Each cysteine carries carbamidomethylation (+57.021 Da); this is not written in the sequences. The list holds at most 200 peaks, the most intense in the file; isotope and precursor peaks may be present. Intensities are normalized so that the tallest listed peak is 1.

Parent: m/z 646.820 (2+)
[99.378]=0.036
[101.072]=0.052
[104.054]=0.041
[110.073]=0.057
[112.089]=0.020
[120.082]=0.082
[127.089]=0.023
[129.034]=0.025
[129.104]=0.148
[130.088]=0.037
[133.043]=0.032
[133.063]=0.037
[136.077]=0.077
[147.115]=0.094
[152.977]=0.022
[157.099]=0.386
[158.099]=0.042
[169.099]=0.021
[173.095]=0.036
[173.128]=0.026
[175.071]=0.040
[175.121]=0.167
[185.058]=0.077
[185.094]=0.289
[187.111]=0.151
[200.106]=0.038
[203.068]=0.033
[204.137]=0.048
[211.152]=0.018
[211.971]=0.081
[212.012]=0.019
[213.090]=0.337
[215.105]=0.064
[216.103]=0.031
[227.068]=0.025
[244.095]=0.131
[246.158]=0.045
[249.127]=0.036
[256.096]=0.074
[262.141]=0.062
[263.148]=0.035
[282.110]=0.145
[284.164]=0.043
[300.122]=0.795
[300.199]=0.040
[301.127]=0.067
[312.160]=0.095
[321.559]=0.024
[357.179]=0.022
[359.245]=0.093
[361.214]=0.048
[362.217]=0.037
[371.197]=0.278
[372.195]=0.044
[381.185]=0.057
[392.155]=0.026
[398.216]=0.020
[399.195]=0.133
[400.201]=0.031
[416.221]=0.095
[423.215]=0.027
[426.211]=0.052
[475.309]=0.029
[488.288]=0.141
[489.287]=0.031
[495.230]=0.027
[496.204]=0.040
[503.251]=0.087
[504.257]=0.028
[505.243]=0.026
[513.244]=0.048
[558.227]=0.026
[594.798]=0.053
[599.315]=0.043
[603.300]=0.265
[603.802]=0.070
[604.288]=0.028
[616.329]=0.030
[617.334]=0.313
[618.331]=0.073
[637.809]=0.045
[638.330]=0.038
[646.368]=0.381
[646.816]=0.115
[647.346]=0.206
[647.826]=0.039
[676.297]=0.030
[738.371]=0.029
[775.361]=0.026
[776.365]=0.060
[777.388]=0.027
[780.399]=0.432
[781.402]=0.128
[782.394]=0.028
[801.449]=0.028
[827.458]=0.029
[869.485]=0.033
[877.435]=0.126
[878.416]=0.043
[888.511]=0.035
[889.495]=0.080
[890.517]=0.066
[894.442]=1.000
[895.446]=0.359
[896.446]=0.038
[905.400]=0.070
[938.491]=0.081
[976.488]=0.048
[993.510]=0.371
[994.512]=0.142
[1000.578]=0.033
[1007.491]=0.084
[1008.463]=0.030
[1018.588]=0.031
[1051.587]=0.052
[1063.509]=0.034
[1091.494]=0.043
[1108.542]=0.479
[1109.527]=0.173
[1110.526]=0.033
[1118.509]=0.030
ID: SPDVNYEELAR, 99%
Modifications: none | Explained intensity: 63% | Backbone bonds with an ion: 10 of 10 | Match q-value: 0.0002 | Taxon: Homo sapiens | Neutral mass: 1291.625 Da | Stretches of unproven order: none
Peak assignments: imm(R-NH3) at 112.089, imm(Y) at 136.077, a2 at 157.099, y1 at 175.121, b2 at 185.094, internal DV-CO at 187.111, internal PD at 213.090, internal DV at 215.105, y2 at 246.158, b3-H2O at 282.110, b3 at 300.122, b3 13C at 301.127, internal PDV at 312.160, y3 at 359.245, a4 at 371.197, b4-H2O at 381.185, b4 at 399.195, b4 13C at 400.201, y4 at 488.288, y4 13C at 489.287, b5-H2O at 495.230, b5-NH3 at 496.204, y5-H2O at 599.315, y10^2 at 603.300, y10^2 13C at 603.802, y5 at 617.334, precursor-H2O^2 at 637.809, precursor^2 at 646.816, b6 at 676.297, y6 at 780.399, y6 13C at 781.402, y7 at 894.442, y7 13C at 895.446, y7 13C2 at 896.446, y8-NH3 at 976.488, y8 at 993.510, y8 13C at 994.512, y9 at 1108.542, b10 at 1118.509

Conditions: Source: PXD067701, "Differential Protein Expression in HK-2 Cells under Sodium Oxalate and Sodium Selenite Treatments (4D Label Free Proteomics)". Derived from Homo sapiens. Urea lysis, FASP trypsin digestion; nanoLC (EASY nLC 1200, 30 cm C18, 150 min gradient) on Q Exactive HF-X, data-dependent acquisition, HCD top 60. Conditions of this sample: strain: HK-2; material: cells; treatment: sodium oxalate. The protease used was trypsin. The technique used to fragment the peptides was HCD.